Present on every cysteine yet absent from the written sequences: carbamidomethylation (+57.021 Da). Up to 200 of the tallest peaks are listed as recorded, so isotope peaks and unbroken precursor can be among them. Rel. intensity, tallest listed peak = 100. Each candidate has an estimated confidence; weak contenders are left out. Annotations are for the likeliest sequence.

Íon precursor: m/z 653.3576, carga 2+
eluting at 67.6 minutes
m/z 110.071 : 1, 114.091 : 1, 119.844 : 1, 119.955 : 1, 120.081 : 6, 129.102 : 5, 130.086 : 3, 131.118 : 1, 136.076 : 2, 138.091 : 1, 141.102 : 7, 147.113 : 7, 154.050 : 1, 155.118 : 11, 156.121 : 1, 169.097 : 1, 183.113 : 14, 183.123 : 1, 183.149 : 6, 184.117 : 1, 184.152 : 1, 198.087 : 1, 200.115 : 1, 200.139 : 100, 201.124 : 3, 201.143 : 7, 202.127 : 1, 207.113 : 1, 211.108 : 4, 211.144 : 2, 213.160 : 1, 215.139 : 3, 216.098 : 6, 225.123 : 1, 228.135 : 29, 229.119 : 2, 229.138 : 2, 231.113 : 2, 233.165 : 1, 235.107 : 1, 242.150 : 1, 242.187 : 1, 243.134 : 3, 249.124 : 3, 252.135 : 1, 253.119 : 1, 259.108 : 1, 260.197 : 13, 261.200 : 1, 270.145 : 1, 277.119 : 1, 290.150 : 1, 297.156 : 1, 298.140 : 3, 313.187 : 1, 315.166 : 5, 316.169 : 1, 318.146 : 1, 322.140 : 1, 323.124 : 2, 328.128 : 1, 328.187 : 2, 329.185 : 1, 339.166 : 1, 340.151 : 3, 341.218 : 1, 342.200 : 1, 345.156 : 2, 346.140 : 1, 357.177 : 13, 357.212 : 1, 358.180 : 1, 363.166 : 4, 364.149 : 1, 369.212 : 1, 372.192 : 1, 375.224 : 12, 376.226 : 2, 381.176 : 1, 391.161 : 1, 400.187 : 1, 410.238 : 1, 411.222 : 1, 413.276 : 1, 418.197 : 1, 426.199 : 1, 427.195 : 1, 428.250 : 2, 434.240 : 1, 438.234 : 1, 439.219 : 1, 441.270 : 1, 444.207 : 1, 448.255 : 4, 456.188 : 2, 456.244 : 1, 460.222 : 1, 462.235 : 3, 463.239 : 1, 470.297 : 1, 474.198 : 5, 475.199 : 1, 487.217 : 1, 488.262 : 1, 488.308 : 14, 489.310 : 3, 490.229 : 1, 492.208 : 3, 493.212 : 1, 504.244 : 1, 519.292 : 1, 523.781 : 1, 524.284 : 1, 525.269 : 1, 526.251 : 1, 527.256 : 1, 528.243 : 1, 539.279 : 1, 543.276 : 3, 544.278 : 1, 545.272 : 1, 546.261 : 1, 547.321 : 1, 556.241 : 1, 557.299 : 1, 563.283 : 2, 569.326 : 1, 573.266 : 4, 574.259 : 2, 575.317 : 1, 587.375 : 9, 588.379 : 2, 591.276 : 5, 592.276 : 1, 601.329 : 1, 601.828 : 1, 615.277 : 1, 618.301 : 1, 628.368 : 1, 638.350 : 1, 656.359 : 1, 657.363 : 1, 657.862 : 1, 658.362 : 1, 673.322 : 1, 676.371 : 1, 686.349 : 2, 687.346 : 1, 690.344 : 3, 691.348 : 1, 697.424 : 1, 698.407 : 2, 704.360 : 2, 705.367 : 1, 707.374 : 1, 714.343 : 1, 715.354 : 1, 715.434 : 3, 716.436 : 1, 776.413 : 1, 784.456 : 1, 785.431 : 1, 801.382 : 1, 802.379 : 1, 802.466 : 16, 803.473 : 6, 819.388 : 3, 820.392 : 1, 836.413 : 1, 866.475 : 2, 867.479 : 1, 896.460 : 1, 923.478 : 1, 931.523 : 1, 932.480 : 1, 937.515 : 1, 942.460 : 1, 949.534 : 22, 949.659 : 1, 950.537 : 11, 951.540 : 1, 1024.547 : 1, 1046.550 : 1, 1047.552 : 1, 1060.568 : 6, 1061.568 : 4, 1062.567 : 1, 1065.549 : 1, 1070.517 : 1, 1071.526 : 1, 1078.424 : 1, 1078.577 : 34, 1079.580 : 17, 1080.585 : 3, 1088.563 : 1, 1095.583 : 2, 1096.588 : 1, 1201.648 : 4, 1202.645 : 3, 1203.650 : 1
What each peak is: Imm-F at 120.081; y1-H2O at 129.102; y1-NH3 at 130.086; y1 at 147.113; int SQ-H2O at 198.087; a2 at 200.139; int LD-CO at 201.124; a2 13C at 201.143; int LD-CO 13C at 202.127; int FS-CO at 207.113; b2-NH3 at 211.108; int VL at 213.160; int IE-CO at 215.139; int SQ at 216.098; int IE-H2O at 225.123; b2 at 228.135; int LD at 229.119; b2 13C at 229.138; int FS at 235.107; y2-H2O at 242.187; int IE at 243.134; int EF-CO at 249.124; int EF-H2O at 259.108; y2 at 260.197; y2 13C at 261.200; int EF at 277.119; int SQV-H2O at 297.156; int SQV at 315.166; int SQV 13C at 316.169; int VLD at 328.187; a3 at 329.185; b3-H2O at 339.166; b3-NH3 at 340.151; int QVL at 341.218; int LDL at 342.200; int FSQ-H2O at 345.156; int EFS-H2O at 346.140; b3 at 357.177; y3-H2O at 357.212; b3 13C at 358.180; int FSQ at 363.166; int EFS at 364.149; y3 at 375.224; y3 13C at 376.226; int SQVL at 428.250; int VLDL at 441.270; int QVLD at 456.244; int FSQV at 462.235; int FSQV 13C at 463.239; y4-H2O at 470.297; b4-NH3 at 487.217; y4 at 488.308; y4 13C at 489.310; int EFSQ at 492.208; int EFSQ 13C at 493.212; b4 at 504.244; a5 at 563.283; b5-H2O at 573.266; y5 at 587.375; y5 13C at 588.379; b5 at 591.276; b5 13C at 592.276; y6-H2O at 697.424; y6-NH3 at 698.407; y6 at 715.434; y6 13C at 716.436; y7-H2O at 784.456; b7-NH3 at 801.382; b7-NH3 13C at 802.379; y7 at 802.466; y7 13C at 803.473; y8-H2O at 931.523; y8 at 949.534; y8 13C at 950.537; y8 13C2 at 951.540; y9-H2O at 1060.568; y9-H2O 13C at 1061.568; y9-H2O 13C2 at 1062.567; y9 at 1078.577; y9 13C at 1079.580; y9 13C2 at 1080.585
Interpretation: NIEFSQVLDLK [high]
Elemental formula: C59H96N14O19
Backbone bonds with an ion: 9 of 10
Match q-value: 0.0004
Observed mass: 1304.701 Da
Residues whose order the peaks leave open: N1-I2
Probable second peptide in the scan: LQAAFAWAPGFK (2+, m/z 653.85): b2 at 242.150; b3 at 313.187; y4 at 448.255; y5 at 519.292; y6 at 705.367; y7 at 776.413; y8 at 923.478; y10 at 1065.549

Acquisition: Digestion enzyme: trypsin. Measured on Orbitrap Exploris 480 (HCD).